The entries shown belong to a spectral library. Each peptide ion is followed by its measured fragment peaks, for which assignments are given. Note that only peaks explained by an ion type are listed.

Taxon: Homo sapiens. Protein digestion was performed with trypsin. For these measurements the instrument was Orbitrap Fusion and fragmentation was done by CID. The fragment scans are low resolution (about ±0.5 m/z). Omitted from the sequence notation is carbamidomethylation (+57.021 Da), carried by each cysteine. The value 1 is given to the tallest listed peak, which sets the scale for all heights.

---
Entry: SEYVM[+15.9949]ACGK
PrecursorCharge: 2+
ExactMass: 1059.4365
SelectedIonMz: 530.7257
mz: [217.07,380.09,422.75,435.15,479.26,522.00,582.08,681.31,682.38,844.49,845.38]
abundance: [0.40,0.16,0.32,0.27,0.18,0.66,0.13,0.38,0.15,1.00,0.40]
assignment: ["b2","b3","y7²⁺","y4","b4","p-H2O²⁺","y5","y6","y6 13C","y7","y7 13C"]
Match confidence: secure

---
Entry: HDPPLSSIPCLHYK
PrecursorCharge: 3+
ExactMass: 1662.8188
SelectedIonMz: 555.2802
mz: [253.12,310.21,350.19,358.68,409.23,415.29,424.25,465.78,509.33,629.40,630.32,647.29,648.14,677.89,706.39,716.40,717.40,734.44,735.44,759.43,763.89,817.48,818.46,829.50,830.53,847.48,848.48]
abundance: [0.07,0.04,0.07,0.14,0.51,0.14,0.02,0.02,0.02,0.05,0.02,0.02,0.01,0.04,0.16,0.34,0.13,0.25,0.10,0.03,0.04,1.00,0.46,0.05,0.02,0.17,0.07]
assignment: ["b2","y2","b3","b7-H2O²⁺","y6²⁺","b8-H2O²⁺","b8²⁺","y7²⁺","y8²⁺","b6-H2O","b6-H2O 13C","b6","b6 13C","b12²⁺","y12²⁺","b7-H2O","b7-H2O 13C","b7","b7 13C","b13²⁺","y13²⁺","y6","y6 13C","b8-H2O","b8-H2O 13C","b8","b8 13C"]
Match confidence: secure